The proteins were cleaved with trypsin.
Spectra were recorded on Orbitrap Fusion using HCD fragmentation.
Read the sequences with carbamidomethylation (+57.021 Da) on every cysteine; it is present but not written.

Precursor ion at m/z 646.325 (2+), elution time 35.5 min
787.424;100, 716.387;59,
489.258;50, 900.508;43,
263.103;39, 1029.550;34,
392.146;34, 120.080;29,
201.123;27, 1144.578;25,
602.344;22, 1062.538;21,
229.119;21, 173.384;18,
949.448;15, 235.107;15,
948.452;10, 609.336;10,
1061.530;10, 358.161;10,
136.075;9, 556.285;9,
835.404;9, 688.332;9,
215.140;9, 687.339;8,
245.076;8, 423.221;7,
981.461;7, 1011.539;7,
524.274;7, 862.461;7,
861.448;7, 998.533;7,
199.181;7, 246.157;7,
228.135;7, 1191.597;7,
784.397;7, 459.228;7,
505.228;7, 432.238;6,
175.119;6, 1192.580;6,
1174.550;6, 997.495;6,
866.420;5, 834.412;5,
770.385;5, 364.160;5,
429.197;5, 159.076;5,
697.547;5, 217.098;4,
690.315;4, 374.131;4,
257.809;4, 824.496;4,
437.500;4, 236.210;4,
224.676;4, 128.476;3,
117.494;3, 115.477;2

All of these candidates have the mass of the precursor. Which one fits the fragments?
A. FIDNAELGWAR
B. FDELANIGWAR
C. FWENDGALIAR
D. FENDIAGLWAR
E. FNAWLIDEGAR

It is B, FDELANIGWAR. Match counts for b and y ions: 7 for A, 14 for B, 3 for C, 6 for D and 3 for E.

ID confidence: almost certain
Interpreted peaks: 175.119 is y1+ +R, 246.157 is y2+ +A, 432.238 is y3+ +W, 489.258 is y4+ +G, 602.344 is y5+ +I, 716.387 is y6+ +N, 787.424 is y7+ +A, 900.508 is y8+ +L, 1029.550 is y9+ +E, 1144.578 is y10+ +D, 263.103 is b2+ +FD, 392.146 is b3+ +E, 505.228 is b4+ +L, 690.315 is b6+ +AN, 1011.539 is y9-H2O+, 374.131 is b3-H2O+, 235.107 is a2+, 228.135 is internal NI, 245.076 is internal DE, 358.161 is internal DEL, 429.197 is internal DELA, 120.080 is immonium F